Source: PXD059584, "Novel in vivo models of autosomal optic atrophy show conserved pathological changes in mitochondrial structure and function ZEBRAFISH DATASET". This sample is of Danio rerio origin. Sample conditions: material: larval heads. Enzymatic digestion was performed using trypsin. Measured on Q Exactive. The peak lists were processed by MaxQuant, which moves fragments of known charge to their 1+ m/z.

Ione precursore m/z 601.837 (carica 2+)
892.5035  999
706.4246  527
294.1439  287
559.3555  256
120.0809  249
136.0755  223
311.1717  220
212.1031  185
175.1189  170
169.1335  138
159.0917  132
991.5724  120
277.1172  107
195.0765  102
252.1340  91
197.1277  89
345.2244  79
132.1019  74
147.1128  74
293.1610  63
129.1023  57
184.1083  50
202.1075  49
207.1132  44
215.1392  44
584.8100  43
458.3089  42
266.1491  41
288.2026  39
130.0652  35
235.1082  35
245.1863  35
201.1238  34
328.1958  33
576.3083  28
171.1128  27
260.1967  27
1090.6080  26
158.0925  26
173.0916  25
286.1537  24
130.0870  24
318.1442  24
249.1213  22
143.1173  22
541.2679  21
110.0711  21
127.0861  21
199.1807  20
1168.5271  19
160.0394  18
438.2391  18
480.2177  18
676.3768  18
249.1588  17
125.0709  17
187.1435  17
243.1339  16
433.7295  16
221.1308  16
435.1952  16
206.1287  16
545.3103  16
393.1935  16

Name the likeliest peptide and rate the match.
NPVWFTLGIR
Probability correct: 99%

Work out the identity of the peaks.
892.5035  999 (y7)
706.4246  527 (y6)
294.1439  287 (b3-NH3)
559.3555  256 (y5)
120.0809  249 (immonium F)
136.0755  223 (?)
311.1717  220 (b3)
212.1031  185 (b2)
175.1189  170 (y1)
169.1335  138 (internal PV-CO)
159.0917  132 (immonium W)
991.5724  120 (y8)
277.1172  107 (?)
195.0765  102 (b2-NH3)
252.1340  91 (?)
197.1277  89 (internal PV)
345.2244  79 (y3)
132.1019  74 (?)
147.1128  74 (?)
293.1610  63 (b3-H2O)
129.1023  57 (?)
184.1083  50 (a2)
202.1075  49 (?)
207.1132  44 (?)
215.1392  44 (internal TL)
584.8100  43 (?)
458.3089  42 (y4)
266.1491  41 (?)
288.2026  39 (y2)
130.0652  35 (?)
235.1082  35 (?)
245.1863  35 (?)
201.1238  34 (?)
328.1958  33 (y3-NH3)
576.3083  28 (?)
171.1128  27 (internal LG)
260.1967  27 (?)
1090.6080  26 (?)
158.0925  26 (y1-NH3)
173.0916  25 (?)
286.1537  24 (internal VW)
130.0870  24 (?)
318.1442  24 (?)
249.1213  22 (internal FT)
143.1173  22 (internal LG-CO)
541.2679  21 (?)
110.0711  21 (?)
127.0861  21 (?)
199.1807  20 (?)
1168.5271  19 (?)
160.0394  18 (?)
438.2391  18 (y7-NH3^2+)
480.2177  18 (?)
676.3768  18 (?)
249.1588  17 (?)
125.0709  17 (?)
187.1435  17 (internal TL-CO)
243.1339  16 (?)
433.7295  16 (?)
221.1308  16 (?)
435.1952  16 (?)
206.1287  16 (?)
545.3103  16 (?)
393.1935  16 (?)

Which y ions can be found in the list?
y1, y2, y3, y4, y5, y6, y7 and y8.

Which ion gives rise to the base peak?
For m/z 892.5035, the assignment is y7: the last 7 residues (WFTLGIR), charge 1+.

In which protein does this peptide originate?
peptidylprolyl isomerase (fkbp14, Q6DBV9), residues 73 to 82.